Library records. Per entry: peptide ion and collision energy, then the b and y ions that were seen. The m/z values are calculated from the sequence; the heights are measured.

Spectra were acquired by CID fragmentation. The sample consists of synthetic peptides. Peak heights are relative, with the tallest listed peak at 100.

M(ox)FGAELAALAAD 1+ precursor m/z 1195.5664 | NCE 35
'644.361': 2 <y(7)>,
'665.296': 3 <b(6)>,
'736.333': 11 <b(7)>,
'773.404': 4 <y(8)>,
'807.371': 25 <b(8)>,
'844.441': 4 <y(9)>,
'920.455': 64 <b(9)>,
'991.492': 100 <b(10)>,
'1062.529': 88 <b(11)>

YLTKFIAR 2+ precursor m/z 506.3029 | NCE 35
'175.119': 13 <y(1)>,
'246.156': 5 <y(2)>,
'277.155': 19 <b(2)>,
'317.705': 4 <y(5)++>,
'359.240': 31 <y(3)>,
'368.229': 45 <y(6)++>,
'378.202': 12 <b(3)>,
'424.771': 26 <y(7)++>,
'634.404': 30 <y(5)>,
'653.366': 4 <b(5)>,
'735.451': 100 <y(6)>,
'766.450': 3 <b(6)>,
'837.487': 6 <b(7)>,
'848.535': 3 <y(7)>

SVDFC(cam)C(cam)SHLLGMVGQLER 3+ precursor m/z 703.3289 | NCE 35
'302.135': 4 <b(3)>,
'304.162': 9 <y(2)>,
'351.201': 2 <y(6)++>,
'416.721': 2 <y(7)++>,
'417.246': 7 <y(3)>,
'445.232': 3 <y(8)++>,
'497.181': 1 <b(8)++>,
'501.774': 2 <y(9)++>,
'545.304': 10 <y(4)>,
'553.723': 6 <b(9)++>,
'558.316': 2 <y(10)++>,
'602.326': 71 <y(5)>,
'609.234': 8 <b(5)>,
'610.265': 12 <b(10)++>,
'626.845': 4 <y(11)++>,
'638.776': 8 <b(11)++>,
'670.361': 5 <y(12)++>,
'750.377': 7 <y(13)++>,
'753.831': 32 <b(13)++>,
'782.341': 7 <b(14)++>,
'830.392': 15 <y(14)++>,
'832.435': 7 <y(7)>,
'846.371': 5 <b(15)++>,
'889.456': 29 <y(8)>,
'902.913': 14 <b(16)++>,
'903.926': 28 <y(15)++>,
'961.440': 100 <y(16)++>,
'967.434': 10 <b(17)++>,
'993.355': 1 <b(8)>,
'1002.540': 2 <y(9)>,
'1106.439': 3 <b(9)>,
'1219.523': 2 <b(10)>,
'1276.545': 3 <b(11)>,
'1407.585': 2 <b(12)>

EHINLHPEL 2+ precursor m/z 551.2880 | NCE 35
'267.109': 27 <b(2)>,
'358.197': 100 <y(3)>,
'361.695': 38 <y(6)++>,
'380.193': 22 <b(3)>,
'421.219': 4 <b(7)++>,
'485.741': 38 <b(8)++>,
'486.767': 33 <y(8)++>,
'494.236': 4 <b(4)>,
'495.256': 38 <y(4)>,
'607.320': 13 <b(5)>,
'608.340': 14 <y(5)>,
'722.383': 71 <y(6)>,
'744.379': 70 <b(6)>,
'835.467': 72 <y(7)>

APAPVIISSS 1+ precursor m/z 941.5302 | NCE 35
'337.187': 4 <b(4)>,
'393.198': 2 <y(4)>,
'436.255': 17 <b(5)>,
'506.282': 4 <y(5)>,
'549.340': 54 <b(6)>,
'605.350': 2 <y(6)>,
'662.424': 100 <b(7)>,
'702.403': 65 <y(7)>,
'749.456': 21 <b(8)>,
'773.440': 12 <y(8)>,
'836.488': 22 <b(9)>,
'870.493': 31 <y(9)>